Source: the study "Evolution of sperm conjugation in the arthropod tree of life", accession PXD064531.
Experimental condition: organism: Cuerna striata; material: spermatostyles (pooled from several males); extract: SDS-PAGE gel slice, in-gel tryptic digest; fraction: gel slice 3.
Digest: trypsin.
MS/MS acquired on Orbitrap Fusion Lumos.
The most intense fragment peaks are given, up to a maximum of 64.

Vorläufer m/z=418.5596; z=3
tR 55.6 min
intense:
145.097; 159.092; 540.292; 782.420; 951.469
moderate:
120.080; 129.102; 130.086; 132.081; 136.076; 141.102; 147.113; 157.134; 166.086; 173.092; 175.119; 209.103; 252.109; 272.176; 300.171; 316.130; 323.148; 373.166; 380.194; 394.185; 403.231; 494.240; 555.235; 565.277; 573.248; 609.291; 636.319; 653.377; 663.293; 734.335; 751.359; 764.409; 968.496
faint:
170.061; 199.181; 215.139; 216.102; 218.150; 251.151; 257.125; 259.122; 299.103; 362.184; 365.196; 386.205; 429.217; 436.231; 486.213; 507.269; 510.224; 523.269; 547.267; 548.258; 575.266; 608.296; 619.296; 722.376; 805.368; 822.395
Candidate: TALWEIHNAAK
ID confidence: confident
Chemical formula: C57H88N16O16; Precursor error: +0.4 ppm; Bond coverage: 9 of 10; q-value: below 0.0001; Neutral mass: 1252.657 Da
Peak labels: y3++ 145.097, y7+ 782.420, y5+ 540.292, y8-NH3+ 951.469, imm. W 159.092, y8+ 968.496, b2+ 173.092, y6+ 653.377, y1+ 147.113, y4+ 403.231, y1-H2O+ 129.102, int. LW-CO 272.176, y1-NH3+ 130.086, int. WE 316.130, int. LW 300.171, y7-H2O+ 764.409, int. HN 252.109, int. HNA 323.148, int. EIHN 494.240, int. HNAA 394.185, int. EIH 380.194, int. IH 251.151, y2+ 218.150, int. IHN 365.196, int. LWE 429.217, y5-NH3+ 523.269, int. EIH-H2O 362.184, int. IHNA 436.231, y4-NH3+ 386.205, int. NAA 257.125